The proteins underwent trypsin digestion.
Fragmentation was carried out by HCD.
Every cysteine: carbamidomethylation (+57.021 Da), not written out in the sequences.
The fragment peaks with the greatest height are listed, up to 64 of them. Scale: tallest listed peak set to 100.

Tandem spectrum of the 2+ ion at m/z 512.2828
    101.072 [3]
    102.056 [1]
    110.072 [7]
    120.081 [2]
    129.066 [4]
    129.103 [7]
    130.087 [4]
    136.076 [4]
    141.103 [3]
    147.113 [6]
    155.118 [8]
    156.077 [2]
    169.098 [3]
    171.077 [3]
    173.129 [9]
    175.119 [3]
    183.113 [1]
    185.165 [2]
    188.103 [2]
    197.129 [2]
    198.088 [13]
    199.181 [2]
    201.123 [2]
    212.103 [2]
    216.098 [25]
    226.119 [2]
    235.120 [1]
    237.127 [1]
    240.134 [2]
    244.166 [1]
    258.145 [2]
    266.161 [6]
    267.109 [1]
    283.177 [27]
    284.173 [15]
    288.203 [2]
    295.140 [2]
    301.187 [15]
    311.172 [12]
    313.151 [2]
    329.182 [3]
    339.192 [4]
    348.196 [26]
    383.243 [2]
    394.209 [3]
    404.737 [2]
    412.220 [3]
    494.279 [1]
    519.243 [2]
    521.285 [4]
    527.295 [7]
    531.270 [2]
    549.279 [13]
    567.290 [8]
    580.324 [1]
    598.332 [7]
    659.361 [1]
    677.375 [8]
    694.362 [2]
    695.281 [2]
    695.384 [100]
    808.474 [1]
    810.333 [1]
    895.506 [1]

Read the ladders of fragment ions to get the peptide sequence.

The precursor m/z of 512.2828 at charge 2+ translates to a neutral mass of 1022.551 Da.

The y series is read from the C-terminus and starts from water plus a proton (19.018):
y1 147.113: +128.095 = K
y2 284.173: +137.060 = H
y3 383.243: +99.070 = V
y5 527.295: +144.052 = a gap (could be G + S, in either order)
y6 598.332: +71.037 = A
y7 695.384: +97.052 = P
y8 808.474: +113.090 = L/I
y9 895.506: +87.032 = S
Subtract the last y ion from the whole peptide (MH+): 128.05 = a gap (could be Q, or A + G, in either order)

b fragments, read from the N-terminus, starting with one proton (1.007):
b ion 129.066: +128.059 = a gap (could be Q, or A + G, in either order)
b ion 216.098: +87.032 = S
b ion 329.182: +113.084 = L/I

Reading, N- to C-terminus: {128.059}SLPA{144.052}VHK (unresolved stretches are given as masses). Leu and Ile weigh the same, so both are written L.

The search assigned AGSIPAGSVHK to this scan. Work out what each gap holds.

Gap 128.059 -> AG (128.059)
Gap 144.052 -> GS (144.053)
Its calculated mass is 1022.551 Da, and the precursor gives 1022.551.

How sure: 99%
Fragment annotation: a2 = 101.07, imm(H) = 110.07, b2 = 129.07, y1-H2O = 129.10, y1-NH3 = 130.09, int(PA-CO) = 141.10, y1 = 147.11, int(PA) = 169.10, int(SI-CO) = 173.13, int(SI-H2O) = 183.11, a3 = 188.10, b3-H2O = 198.09, int(SI) = 201.12, b3 = 216.10, int(PAG) = 226.12, int(GSI-H2O) = 240.13, int(GSI) = 258.15, y2-H2O = 266.16, y2 = 284.17, a4 = 301.19, b4-H2O = 311.17, int(PAGS) = 313.15, b4 = 329.18, y7-H2O++ = 339.19, y7++ = 348.20, y3 = 383.24, y8++ = 404.74, int(PAGSV) = 412.22, y5 = 527.30, int(PAGSVH) = 549.28, y6-H2O = 580.32, y6 = 598.33, y7-H2O = 677.38, y7 = 695.38, y8 = 808.47, y9 = 895.51